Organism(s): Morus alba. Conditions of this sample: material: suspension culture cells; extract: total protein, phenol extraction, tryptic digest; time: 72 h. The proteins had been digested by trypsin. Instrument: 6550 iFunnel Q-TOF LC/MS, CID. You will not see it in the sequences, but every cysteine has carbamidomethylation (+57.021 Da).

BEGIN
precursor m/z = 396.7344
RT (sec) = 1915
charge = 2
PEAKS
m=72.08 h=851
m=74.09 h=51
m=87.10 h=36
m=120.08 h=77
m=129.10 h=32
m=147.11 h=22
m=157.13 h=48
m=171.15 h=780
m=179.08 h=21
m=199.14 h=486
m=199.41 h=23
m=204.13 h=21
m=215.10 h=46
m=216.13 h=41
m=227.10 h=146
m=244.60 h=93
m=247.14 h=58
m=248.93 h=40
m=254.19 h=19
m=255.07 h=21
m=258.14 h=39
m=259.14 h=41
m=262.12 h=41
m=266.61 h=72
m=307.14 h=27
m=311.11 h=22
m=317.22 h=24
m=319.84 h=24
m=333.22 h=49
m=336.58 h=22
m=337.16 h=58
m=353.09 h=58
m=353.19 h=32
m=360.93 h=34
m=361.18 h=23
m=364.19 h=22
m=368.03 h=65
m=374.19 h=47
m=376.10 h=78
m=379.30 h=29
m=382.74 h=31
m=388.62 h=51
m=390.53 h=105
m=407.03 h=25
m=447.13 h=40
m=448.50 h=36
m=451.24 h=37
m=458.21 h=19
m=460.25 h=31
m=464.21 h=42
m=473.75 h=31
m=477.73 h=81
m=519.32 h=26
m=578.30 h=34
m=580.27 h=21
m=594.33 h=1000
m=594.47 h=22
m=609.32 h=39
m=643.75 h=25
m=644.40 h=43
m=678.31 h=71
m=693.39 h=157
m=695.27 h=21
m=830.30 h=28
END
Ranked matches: {"VVFNVSK": "fair"}
Fragment annotation: y1 = 147.11, y3 = 333.22, y5 = 594.33, y6 = 693.39, b2 = 199.14, b4 = 460.25, y1-H2O = 129.10, y2-H2O = 216.13, a2 = 171.15, int FN = 262.12, int VFN = 361.18, immonium V = 72.08, immonium F = 120.08